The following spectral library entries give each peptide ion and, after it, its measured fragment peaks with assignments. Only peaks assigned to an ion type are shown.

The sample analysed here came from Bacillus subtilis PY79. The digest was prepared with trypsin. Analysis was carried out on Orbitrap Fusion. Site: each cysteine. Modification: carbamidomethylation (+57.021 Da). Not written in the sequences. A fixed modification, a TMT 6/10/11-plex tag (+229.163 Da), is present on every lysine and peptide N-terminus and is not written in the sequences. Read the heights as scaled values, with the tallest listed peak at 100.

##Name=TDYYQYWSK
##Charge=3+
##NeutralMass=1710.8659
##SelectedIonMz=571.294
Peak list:
<p m="101.071" h="7"/> Imm-Q;<p m="136.076" h="100"/> Imm-Y;<p m="159.092" h="41"/> Imm-W;<p m="230.171" h="54"/> cleaved tag;<p m="331.219" h="8"/> b1+;<p m="376.277" h="48"/> y1+;
<p m="446.246" h="80"/> b2+;<p m="463.310" h="95"/> y2+;<p m="581.315" h="19"/> a3+;<p m="609.310" h="99"/> b3+;<p m="632.363" h="9"/> y3-NH3+;<p m="649.390" h="49"/> y3+;
<p m="744.379" h="30"/> a4+;<p m="772.374" h="53"/> b4+;<p m="812.453" h="22"/> y4+;<p m="872.438" h="22"/> a5+;<p m="900.433" h="55"/> b5+;<p m="1035.501" h="9"/> a6+;
<p m="1063.496" h="7"/> b6+
//
Estimated probability: 99%

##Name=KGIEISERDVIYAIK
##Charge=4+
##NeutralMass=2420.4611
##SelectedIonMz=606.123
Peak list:
<p m="136.076" h="6"/> Imm-Y;<p m="230.170" h="19"/> cleaved tag;<p m="376.276" h="21"/> y1+;<p m="489.361" h="10"/> y2+;<p m="560.398" h="5"/> y3+;<p m="621.371" h="2"/> b12+++;
<p m="723.462" h="5"/> y4+;<p m="729.539" h="2"/> a3+;<p m="886.583" h="5"/> b4+;<p m="1469.841" h="15"/> b9-NH3+;<p m="1486.866" h="12"/> b9+;<p m="1535.905" h="3"/> y11+;
<p m="1568.911" h="4"/> b10-NH3+;<p m="1671.024" h="4"/> a11+;<p m="1699.019" h="3"/> b11+;<p m="1835.068" h="3"/> y14+;<p m="1905.123" h="3"/> a13+;<p m="1933.121" h="7"/> b13+;
<p m="2421.470" h="100"/> p+
//
Estimated probability: 99%

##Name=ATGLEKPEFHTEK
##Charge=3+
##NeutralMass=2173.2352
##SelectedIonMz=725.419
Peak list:
<p m="110.071" h="11"/> Imm-H;<p m="120.081" h="5"/> Imm-F;<p m="230.171" h="100"/> cleaved tag;<p m="273.213" h="9"/> a1+;<p m="301.208" h="13"/> b1+;<p m="376.277" h="29"/> y1+;
<p m="402.256" h="7"/> b2+;<p m="459.278" h="11"/> b3+;<p m="487.309" h="4"/> y2-H2O+;<p m="505.320" h="16"/> y2+;<p m="544.367" h="8"/> a4+;<p m="572.362" h="10"/> b4+;
<p m="606.368" h="27"/> y3+;<p m="701.405" h="19"/> b5+;<p m="719.422" h="5"/> p-H2O+++;<p m="743.427" h="17"/> y4+;<p m="890.495" h="15"/> y5+;<p m="1019.543" h="4"/> y6+;
<p m="1030.669" h="12"/> a6+;<p m="1058.666" h="24"/> b6+;<p m="1116.591" h="39"/> y7+;<p m="1256.774" h="14"/> a8+;<p m="1284.759" h="23"/> b8+;<p m="1403.828" h="24"/> a9+;
<p m="1431.825" h="13"/> b9+;<p m="1473.850" h="13"/> y8+;<p m="1540.895" h="15"/> a10+;<p m="1568.889" h="13"/> b10+;<p m="1874.044" h="11"/> y12+
//
Estimated probability: 99%

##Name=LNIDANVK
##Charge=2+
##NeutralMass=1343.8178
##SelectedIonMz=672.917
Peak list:
<p m="230.171" h="64"/> cleaved tag;<p m="315.260" h="15"/> a1+;<p m="343.255" h="16"/> b1+;<p m="376.277" h="31"/> y1+;<p m="429.304" h="4"/> a2+;<p m="457.298" h="25"/> b2+;
<p m="475.346" h="10"/> y2+;<p m="542.388" h="10"/> a3+;<p m="570.383" h="7"/> b3+;<p m="572.363" h="2"/> y3-NH3+;<p m="589.389" h="9"/> y3+;<p m="660.426" h="28"/> y4+;
<p m="663.915" h="2"/> p-H2O++;<p m="664.406" h="6"/> p-NH3++;<p m="668.384" h="20"/> b4-NH3+;<p m="685.410" h="40"/> b4+;<p m="756.448" h="12"/> b5+;<p m="775.453" h="16"/> y5+;
<p m="842.495" h="5"/> a6+;<p m="870.491" h="27"/> b6+;<p m="888.537" h="7"/> y6+;<p m="941.564" h="4"/> a7+;<p m="969.558" h="11"/> b7+;<p m="985.554" h="3"/> y7-NH3+;
<p m="1002.580" h="16"/> y7+;<p m="1344.829" h="100"/> p+
//
Estimated probability: 99%